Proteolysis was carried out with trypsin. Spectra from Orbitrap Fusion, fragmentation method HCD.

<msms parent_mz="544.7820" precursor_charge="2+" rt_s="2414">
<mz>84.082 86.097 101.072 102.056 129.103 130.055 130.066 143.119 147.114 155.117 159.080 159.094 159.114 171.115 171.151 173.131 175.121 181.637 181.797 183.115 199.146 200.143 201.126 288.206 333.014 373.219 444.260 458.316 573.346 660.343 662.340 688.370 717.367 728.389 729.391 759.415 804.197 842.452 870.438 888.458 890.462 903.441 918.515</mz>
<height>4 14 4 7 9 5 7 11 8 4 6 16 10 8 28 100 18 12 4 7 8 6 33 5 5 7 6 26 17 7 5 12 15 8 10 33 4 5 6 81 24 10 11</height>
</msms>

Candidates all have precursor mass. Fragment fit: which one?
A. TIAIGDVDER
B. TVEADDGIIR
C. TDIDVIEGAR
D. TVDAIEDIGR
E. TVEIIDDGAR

TVEADDGIIR, candidate B. The b and y ion matches total 1 for A, 7 for B, 1 for C, 3 for D and 3 for E.

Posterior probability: 0.99
Labelled peaks: 173.131 a2; 888.458 y8; 201.126 b2; 759.415 y7; 458.316 y4; 175.121 y1; 573.346 y5; 86.097 L/I immonium; 688.370 y6; 143.119 internal GI-CO; 171.115 internal GI; 183.115 b2-H2O; 102.056 E immonium; 870.438 y8-H2O; 288.206 y2